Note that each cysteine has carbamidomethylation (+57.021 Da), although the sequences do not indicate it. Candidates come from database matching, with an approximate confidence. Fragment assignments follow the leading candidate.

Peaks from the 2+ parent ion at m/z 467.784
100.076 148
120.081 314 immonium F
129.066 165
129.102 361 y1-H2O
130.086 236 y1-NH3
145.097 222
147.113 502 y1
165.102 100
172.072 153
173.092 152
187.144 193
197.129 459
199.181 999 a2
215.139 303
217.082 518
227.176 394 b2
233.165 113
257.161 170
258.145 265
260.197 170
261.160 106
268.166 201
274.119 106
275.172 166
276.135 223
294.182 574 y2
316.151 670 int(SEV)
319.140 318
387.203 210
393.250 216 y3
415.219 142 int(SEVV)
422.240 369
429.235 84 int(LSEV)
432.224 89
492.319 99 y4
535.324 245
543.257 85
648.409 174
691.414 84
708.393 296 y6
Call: LLSEVVFK [high, 99%]
Modifications: none; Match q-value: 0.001; Source protein: MORN repeat protein (HMPREF0397_1486, D5RE51); Residues: 180-187; Organism: Fusobacterium nucleatum; Order not fixed by the main ion series: S3-E4

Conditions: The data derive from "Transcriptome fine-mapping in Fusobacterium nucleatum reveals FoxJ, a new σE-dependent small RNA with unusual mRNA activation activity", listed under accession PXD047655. Taxonomy: Fusobacterium nucleatum subsp. nucleatum ATCC 23726. The sample: strain: ATCC 23726; material: cells; genome: NZ_CP028109.1. Proteins were cut into peptides with trypsin. Data were collected with HCD fragmentation on Orbitrap Fusion.